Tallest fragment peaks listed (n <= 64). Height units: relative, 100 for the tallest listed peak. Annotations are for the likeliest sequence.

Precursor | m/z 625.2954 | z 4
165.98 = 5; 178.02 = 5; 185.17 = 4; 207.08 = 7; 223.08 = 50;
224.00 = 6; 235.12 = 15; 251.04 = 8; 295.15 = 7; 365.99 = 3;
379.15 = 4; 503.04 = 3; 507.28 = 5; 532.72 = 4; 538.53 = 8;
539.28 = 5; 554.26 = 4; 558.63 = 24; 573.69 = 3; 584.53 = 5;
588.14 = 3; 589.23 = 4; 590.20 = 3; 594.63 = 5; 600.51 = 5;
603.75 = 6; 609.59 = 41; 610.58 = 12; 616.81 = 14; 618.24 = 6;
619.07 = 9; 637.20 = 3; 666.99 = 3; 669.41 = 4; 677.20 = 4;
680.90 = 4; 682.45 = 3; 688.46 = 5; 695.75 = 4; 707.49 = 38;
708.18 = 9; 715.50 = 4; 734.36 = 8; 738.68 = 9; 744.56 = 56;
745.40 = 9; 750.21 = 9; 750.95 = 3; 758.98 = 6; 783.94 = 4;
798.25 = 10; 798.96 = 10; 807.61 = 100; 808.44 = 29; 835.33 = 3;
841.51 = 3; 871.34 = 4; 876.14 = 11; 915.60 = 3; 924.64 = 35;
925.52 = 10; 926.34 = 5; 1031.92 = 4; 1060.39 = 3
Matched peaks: y1 = 185.17, a2 = 223.08, b2 = 251.04, b3 = 379.15, y16^3+ = 616.81, y5 = 677.20, y20^3+ = 707.49, y12^2+ = 715.50, y6 = 734.36, y21^3+ or y13-H2O^2+ = 750.21, y13^2+ = 758.98, y14^2+ = 807.61, y7 = 871.34, y15^2+ = 876.14, y16^2+ = 924.64, y19^2+ = 1031.92
Rank 1: SYQGGSAPHPSGR[+10.0083]PTHHGYSQNR[+10.0083] 99%
Formula: C92[13C]12H152N30[15N]8O34
Share of listed intensity explained: 43%
Protein: CBP80/20-dependent translation initiation factor (CTIF, O43310)
Residues: 226-248
Organism: Homo sapiens
Observed mass: 2497.152 Da
Stretches of unproven order: S1-Y2, G5-A7, G12-H16, Y19-N22

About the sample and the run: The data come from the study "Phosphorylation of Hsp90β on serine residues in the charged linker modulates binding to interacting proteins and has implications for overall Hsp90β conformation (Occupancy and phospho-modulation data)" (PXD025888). Species sampled: Homo sapiens. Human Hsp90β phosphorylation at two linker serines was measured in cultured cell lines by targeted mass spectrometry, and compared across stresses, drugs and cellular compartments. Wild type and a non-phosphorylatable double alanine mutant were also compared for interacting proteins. Source instrument: Orbitrap Fusion. MS2 resolution: low (0.5 m/z tolerance).